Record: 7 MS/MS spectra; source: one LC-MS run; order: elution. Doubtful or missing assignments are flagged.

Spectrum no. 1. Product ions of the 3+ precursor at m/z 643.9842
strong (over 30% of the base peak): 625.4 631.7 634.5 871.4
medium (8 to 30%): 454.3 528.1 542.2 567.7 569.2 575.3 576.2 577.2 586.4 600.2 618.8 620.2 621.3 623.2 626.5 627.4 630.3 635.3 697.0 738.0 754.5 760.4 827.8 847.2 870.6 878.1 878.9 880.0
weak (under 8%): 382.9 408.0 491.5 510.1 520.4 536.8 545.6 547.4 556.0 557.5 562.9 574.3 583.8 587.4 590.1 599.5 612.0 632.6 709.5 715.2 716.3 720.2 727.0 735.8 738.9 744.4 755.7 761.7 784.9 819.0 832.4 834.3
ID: TSSFNVFKATSEN(deam)GGQVR
Match confidence: likely
Next best: TSSFNVFKATSENGGQ(deam)VR - unlikely
The doubt is over which residue is modified.
Annotation for the leading candidate: {"b10²⁺": 542.2, "y6": 631.7, "y6 isotope": 632.6, "y14²⁺": 754.5, "y7": 760.4, "y15²⁺": 827.8, "y8": 847.2, "y16²⁺": 871.4}

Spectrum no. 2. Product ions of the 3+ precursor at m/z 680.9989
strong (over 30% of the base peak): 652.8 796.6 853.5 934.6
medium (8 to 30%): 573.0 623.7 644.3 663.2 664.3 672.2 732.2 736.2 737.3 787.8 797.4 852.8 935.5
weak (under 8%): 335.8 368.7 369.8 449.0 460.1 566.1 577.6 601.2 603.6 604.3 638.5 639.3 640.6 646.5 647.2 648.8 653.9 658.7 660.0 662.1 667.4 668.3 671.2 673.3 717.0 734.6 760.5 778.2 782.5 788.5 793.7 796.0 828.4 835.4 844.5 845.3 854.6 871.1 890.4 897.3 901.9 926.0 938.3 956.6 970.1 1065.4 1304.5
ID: TAYIEFNHDNVYLQNAK as its M+1 isotope
Match confidence: likely
Next best: TAYIEFN(deam)HDNVYLQNAK - unlikely; TAYIEFNHDN(deam)VYLQNAK - unlikely
Annotation for the leading candidate: {"y15³⁺": 623.7, "b11-NH3²⁺ or b11-H2O²⁺": 644.3, "b11²⁺": 652.8, "y12²⁺": 732.2, "b12²⁺": 734.6, "y6": 736.2, "y6 isotope": 737.3, "y13-NH3²⁺ or y13-H2O²⁺": 787.8, "y13²⁺": 796.6, "y7": 835.4, "y14²⁺": 852.8, "y15²⁺": 934.6, "y16²⁺": 970.1, "b11": 1304.5}

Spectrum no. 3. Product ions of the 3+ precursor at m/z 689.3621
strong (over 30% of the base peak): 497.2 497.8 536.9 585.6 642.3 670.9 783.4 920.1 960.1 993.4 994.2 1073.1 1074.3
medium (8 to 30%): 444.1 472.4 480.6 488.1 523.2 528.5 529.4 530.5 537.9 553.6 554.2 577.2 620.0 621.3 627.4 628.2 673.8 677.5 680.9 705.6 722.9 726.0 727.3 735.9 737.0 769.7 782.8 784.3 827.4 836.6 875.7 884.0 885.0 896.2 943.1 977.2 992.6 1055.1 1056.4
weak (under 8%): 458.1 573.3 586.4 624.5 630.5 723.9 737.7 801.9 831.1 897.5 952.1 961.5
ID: LNANAHPIQ(deam)LPIGSEDTFK
Match confidence: likely
Next best: LNAN(deam)AHPIQLPIGSEDTFK - unlikely; LN(deam)ANAHPIQLPIGSEDTFK - unlikely
The doubt is over which residue is modified.
Annotation for the leading candidate: {"b9²⁺": 480.6, "y9²⁺": 497.2, "b10²⁺": 536.9, "y10²⁺": 553.6, "b11²⁺": 585.6, "b12²⁺": 642.3, "b13²⁺": 670.9, "y6": 726.0, "y15²⁺ or b16-H2O²⁺": 827.4, "b8": 831.1, "y8": 896.2, "y17²⁺": 920.1, "b9 or b18²⁺": 960.1, "y18²⁺": 977.2, "y9": 993.4, "y9 isotope": 994.2, "b10": 1073.1}

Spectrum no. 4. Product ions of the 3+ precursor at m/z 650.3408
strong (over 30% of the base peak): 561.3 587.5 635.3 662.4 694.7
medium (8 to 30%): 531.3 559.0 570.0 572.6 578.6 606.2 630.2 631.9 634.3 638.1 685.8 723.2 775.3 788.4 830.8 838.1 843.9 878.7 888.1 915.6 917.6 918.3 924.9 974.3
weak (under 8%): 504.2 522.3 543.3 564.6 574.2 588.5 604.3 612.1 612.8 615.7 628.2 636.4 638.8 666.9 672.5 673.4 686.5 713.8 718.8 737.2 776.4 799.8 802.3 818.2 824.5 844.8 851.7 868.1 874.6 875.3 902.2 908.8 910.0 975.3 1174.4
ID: TN(deam)NMKDGIVSLITGETVR
Match confidence: possible
Next best: TNN(deam)MKDGIVSLITGETVR - unlikely
The doubt is over which residue is modified.
Annotation for the leading candidate: {"y4": 504.2, "b10²⁺": 531.3, "y5-H2O": 543.3, "y5": 561.3, "y16³⁺ or b11-H2O²⁺": 578.6, "b11²⁺": 587.5, "b12-H2O²⁺": 635.3, "y6": 662.4, "b13-H2O²⁺": 685.8, "b13²⁺": 694.7, "b14²⁺": 723.2, "y7": 775.3, "y7 isotope": 776.4, "b15²⁺": 788.4, "b8": 875.3, "b17²⁺": 888.1, "y17-H2O²⁺": 915.6, "y17²⁺": 924.9, "b9": 974.3, "b9 isotope": 975.3, "b11": 1174.4}

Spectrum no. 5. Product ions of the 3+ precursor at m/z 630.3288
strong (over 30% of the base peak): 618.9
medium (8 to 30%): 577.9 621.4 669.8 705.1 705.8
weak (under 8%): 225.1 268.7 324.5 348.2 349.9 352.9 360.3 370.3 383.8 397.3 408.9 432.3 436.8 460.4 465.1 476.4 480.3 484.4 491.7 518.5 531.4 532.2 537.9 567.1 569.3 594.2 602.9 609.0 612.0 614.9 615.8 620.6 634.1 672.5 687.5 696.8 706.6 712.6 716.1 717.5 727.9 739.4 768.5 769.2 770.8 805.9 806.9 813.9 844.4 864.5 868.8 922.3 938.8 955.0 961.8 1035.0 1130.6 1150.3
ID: EFAMAAIMNGIVLHGGTR as its M+1 isotope
Match confidence: probable
Annotation: {"b3": 348.2, "y7²⁺": 370.3, "y11²⁺": 577.9, "b6": 621.4, "y13²⁺": 669.8, "y14²⁺": 705.8, "y7": 739.4, "y15²⁺": 770.8}

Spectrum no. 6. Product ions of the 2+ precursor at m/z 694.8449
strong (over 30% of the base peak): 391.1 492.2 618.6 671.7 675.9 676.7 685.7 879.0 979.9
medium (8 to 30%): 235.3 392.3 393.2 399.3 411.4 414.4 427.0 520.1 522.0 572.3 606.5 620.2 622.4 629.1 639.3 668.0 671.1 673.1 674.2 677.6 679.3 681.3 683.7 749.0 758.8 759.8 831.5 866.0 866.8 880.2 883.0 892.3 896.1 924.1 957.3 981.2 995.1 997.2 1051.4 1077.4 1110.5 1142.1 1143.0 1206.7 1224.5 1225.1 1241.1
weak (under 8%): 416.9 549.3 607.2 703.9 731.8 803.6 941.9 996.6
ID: MNFENLFTPFK as its M+1 isotope
Match confidence: confident
Annotation: {"y3": 391.1, "y3 isotope": 392.3, "y4": 492.2, "b4": 522.0, "y5": 639.3, "b6": 749.0, "b7": 896.1, "b8": 997.2}

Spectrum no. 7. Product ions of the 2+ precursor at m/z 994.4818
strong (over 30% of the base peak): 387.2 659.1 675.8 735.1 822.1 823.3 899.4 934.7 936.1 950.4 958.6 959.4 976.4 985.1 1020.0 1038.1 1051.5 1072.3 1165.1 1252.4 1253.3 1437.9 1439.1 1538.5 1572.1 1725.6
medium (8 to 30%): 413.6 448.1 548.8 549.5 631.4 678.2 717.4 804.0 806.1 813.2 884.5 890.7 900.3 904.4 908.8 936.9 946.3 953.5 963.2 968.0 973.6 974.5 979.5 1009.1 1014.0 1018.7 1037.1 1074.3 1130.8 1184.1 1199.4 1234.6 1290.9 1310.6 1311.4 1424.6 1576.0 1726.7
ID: GNPFFIFLTQSGETADSR as its M+1 isotope
Match confidence: probable
Annotation: {"y4": 448.1, "b6-NH3": 659.1, "y6": 678.2, "y7": 735.1, "b7-NH3": 806.1, "y8": 822.1, "y9": 950.4, "precursor-H2O²⁺": 985.1, "y10": 1051.5, "b11-H2O": 1234.6, "b11": 1252.4, "b11 isotope": 1253.3, "y12": 1311.4, "y13": 1424.6, "b16": 1725.6, "b16 isotope": 1726.7}

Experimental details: This one is from Trichococcus patagoniensis. The sample: strain: DSM 18806T; material: cells; treatment: growth at 0 °C; extract: French press lysate, in-gel tryptic digest; fraction: gel slice b. The protease here was trypsin. Mass spectrometer LTQ Orbitrap, fragmentation CID. The fragment scans are low resolution (about ±0.5 m/z).